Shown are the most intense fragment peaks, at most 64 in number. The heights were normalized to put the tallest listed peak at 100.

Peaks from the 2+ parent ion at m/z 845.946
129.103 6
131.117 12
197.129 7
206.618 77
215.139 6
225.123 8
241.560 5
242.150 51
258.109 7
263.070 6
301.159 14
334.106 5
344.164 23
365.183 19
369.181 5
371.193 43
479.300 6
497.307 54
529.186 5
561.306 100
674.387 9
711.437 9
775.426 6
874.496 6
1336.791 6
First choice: IQEIM[+15.9949]DAVTIPVM[+15.9949]AK - 0.99
Calculated monoisotopic mass: 1689.8681 Da; Bonds covered: 7 of 14; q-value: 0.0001; From protein: Pyridoxal 5'-phosphate synthase subunit PdxS (pdxS, Q8U0Q6); Location: 73-87
Marked peaks:
| m/z | ion |
|---|---|
| 365.183 | y3 |
| 561.306 | y5 |
| 674.387 | y6 |
| 775.426 | y7 |
| 874.496 | y8 |
| 242.150 | b2 |
| 371.193 | b3 |
| 129.103 | y1-H2O |
| 497.307 | y5-CH4SO |
| 711.437 | y7-CH4SO |
| 225.123 | b2-NH3 |
| 197.129 | internal PV |
| 215.139 | internal TI |
| 258.109 | internal QE |
| 263.070 | internal M[+15.9949]D |
| 334.106 | internal M[+15.9949]DA |
| 344.164 | internal PVM[+15.9949] |

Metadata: The sample analysed here came from Pyrococcus furiosus. Experimental condition: material: His-tag affinity eluate from cell lysate; genotype: His-tagged rpoD (RNA polymerase subunit D); treatment: pulldown bait: His-tagged RNA polymerase; time: 12 hours growth; medium: half-strength SME with yeast extract, peptone, pyruvate; setting: 95 °C, anaerobic. Digestion: trypsin. Instrument = Q Exactive HF.